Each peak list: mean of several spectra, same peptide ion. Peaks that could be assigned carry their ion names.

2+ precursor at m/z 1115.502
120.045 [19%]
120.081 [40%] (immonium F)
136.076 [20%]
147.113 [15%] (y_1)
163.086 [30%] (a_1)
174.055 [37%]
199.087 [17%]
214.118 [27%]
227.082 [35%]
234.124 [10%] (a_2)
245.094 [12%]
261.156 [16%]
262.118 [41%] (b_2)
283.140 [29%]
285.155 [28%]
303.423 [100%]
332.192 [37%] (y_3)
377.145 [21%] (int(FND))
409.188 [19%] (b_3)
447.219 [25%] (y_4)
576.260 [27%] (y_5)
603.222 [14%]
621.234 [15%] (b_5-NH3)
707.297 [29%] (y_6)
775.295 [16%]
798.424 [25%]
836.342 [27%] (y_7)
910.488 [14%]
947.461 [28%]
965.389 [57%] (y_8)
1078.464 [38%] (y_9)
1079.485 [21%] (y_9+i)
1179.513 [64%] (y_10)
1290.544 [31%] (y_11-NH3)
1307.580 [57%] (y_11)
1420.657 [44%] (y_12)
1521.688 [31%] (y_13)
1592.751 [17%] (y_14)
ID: W(+3.99)AFNDATLQTIEEMEDGQK (99%)
Matched intensity: 61% | Order taken from the database: W1-A2, N4-D5, G17-Q18

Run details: The sample derives from Escherichia coli. Note that fragmentation was by HCD.